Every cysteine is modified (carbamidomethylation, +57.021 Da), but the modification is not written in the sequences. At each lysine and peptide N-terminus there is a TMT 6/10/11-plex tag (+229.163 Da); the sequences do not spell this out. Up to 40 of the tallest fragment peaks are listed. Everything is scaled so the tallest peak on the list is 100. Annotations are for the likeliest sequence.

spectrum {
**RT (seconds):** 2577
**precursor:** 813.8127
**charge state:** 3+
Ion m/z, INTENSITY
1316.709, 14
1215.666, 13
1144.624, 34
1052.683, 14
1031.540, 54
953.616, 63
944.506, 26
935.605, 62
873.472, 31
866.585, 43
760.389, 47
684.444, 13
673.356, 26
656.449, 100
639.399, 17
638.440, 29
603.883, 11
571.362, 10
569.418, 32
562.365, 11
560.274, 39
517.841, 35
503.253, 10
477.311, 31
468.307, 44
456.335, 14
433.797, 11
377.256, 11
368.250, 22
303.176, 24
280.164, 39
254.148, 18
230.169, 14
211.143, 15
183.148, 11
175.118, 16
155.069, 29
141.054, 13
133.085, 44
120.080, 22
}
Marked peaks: {"175.12": "y(1) +R", "303.18": "y(2) +Q", "503.25": "y(4) +AE", "560.27": "y(5) +G", "673.36": "y(6) +L", "760.39": "y(7) +S", "873.47": "y(8) +L", "944.51": "y(9) +A", "1031.54": "y(10) +S", "1144.62": "y(11) +L", "1215.67": "y(12) +A", "1316.71": "y(13) +T", "456.34": "b(2) +IL", "569.42": "b(3) +L", "656.45": "b(4) +S", "866.59": "b(6) +PL", "953.62": "b(7) +S", "1052.68": "b(8) +V", "638.44": "b(4)-H2O", "935.61": "b(7)-H2O", "183.15": "internal PL-CO", "211.14": "internal PL", "230.17": "intact tag"}
ID: ILLSPLSVATALSALSLGAEQR
Match confidence: near certain
Molecular formula: C106[13C]4H192N27[15N]O33
Backbone bonds with an ion: 18 of 21
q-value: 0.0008
Specificity: one end was not made by the enzyme
Stretches of unproven order: I1-L2, P5-L6, A19-E20

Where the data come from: The protease here was trypsin. Peptides were fragmented with HCD.